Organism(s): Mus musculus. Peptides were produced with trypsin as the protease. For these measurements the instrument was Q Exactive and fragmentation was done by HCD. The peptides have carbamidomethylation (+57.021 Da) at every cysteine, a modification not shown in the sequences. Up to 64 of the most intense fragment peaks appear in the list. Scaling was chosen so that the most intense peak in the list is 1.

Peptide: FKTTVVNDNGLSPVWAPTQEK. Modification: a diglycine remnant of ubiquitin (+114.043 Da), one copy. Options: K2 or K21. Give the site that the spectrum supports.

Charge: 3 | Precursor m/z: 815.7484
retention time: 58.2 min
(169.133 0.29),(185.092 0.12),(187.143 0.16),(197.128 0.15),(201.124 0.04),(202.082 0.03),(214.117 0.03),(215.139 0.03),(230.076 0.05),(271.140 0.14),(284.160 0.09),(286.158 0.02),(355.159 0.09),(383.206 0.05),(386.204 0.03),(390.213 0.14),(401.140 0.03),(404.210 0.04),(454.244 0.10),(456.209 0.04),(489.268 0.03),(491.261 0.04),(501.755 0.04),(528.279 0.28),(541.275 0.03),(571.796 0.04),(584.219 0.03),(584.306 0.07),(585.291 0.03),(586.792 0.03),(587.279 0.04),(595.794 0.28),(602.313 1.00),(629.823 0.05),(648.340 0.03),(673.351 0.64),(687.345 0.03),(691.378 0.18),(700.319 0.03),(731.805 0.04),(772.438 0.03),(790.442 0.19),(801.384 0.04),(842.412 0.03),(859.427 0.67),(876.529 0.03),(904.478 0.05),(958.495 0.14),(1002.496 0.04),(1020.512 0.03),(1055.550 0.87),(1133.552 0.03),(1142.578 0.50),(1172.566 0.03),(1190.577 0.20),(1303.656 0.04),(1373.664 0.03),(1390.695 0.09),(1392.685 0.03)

y5 at 602.313, y7 at 859.427 and y9 at 1055.550: consistent with K2, not with K21. Localized to K2: FK[GG]TTVVNDNGLSPVWAPTQEK.

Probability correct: 0.99
Ion assignments: 404.21: y3 +QEK; 602.31: y5 +PT; 673.35: y6 +A; 859.43: y7 +W; 958.50: y8 +V; 1055.55: y9 +P; 528.28: y9++; 1142.58: y10 +S; 571.80: y10++; 390.21: b2 +FK[GG]; 491.26: b3 +T; 691.38: b5 +TV; 790.44: b6 +V; 904.48: b7 +N; 1133.55: b9 +DN; 1190.58: b10 +G; 595.79: b10++; 1303.66: b11 +L; 1390.70: b12 +S; 386.20: y3-H2O; 584.31: y5-H2O; 585.29: y5-NH3; 842.41: y7-NH3; 648.34: y12-NH3++; 772.44: b6-H2O; 1002.50: b8-NH3; 1172.57: b10-H2O; 586.79: b10-H2O++; 587.28: b10-NH3++; 1373.66: b12-NH3; 687.35: b12-NH3++; 169.13: int PV-CO; 185.09: int SP; 197.13: int PV; 201.12: int TV; 202.08: int ND-CO; 214.12: int VN; 230.08: int ND; 284.16: int SPV; 383.21: int PVW; 401.14: int NDNG; 454.24: int PVWA; 456.21: int PTQE